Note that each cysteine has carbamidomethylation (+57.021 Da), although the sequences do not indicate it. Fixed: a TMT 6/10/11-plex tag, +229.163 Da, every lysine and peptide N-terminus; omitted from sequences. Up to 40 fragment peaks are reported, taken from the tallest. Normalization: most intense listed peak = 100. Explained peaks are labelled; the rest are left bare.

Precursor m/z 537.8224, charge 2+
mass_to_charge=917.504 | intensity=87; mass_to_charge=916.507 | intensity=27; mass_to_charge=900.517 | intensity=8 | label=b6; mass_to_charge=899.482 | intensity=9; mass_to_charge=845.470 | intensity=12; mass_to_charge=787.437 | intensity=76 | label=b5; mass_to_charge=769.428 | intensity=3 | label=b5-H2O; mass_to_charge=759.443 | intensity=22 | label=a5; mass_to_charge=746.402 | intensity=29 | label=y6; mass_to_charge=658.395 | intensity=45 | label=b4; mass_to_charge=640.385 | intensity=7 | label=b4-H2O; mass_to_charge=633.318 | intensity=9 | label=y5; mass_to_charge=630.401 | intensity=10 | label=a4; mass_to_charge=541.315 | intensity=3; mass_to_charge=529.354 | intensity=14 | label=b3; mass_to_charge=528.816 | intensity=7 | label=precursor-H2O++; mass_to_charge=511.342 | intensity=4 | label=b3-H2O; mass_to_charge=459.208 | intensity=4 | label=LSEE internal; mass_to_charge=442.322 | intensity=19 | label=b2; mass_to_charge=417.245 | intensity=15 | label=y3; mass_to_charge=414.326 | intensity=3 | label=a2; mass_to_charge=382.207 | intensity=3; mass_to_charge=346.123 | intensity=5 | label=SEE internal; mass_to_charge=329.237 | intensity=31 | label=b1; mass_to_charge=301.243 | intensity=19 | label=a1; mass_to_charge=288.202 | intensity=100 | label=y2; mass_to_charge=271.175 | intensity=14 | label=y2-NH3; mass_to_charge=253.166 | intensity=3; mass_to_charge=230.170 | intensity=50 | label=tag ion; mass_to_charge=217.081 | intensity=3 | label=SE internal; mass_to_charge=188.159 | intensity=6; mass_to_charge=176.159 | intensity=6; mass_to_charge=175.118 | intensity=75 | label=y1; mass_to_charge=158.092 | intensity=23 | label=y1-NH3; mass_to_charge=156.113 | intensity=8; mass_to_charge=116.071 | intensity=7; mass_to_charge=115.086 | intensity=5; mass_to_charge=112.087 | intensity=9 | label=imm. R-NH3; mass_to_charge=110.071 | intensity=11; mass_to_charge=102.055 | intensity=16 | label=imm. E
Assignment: VLSEELR (very high)
Chemical formula: C44[13C]4H84N11[15N]O15 | Calculated mass: 1073.6284 Da | Explained intensity: 77% | Bond coverage: 6 of 6 | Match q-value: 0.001 | Source protein: Arsenite methyltransferase (NEMVEDRAFT_v1g98842, A7RZM6) | Order taken from the database: none

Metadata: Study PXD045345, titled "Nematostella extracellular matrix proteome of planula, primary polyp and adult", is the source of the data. Origin (species): Nematostella vectensis. The sample: material: decellularized mesoglea (extracellular matrix). Cleaved with trypsin. Mass spectrometer: Q Exactive.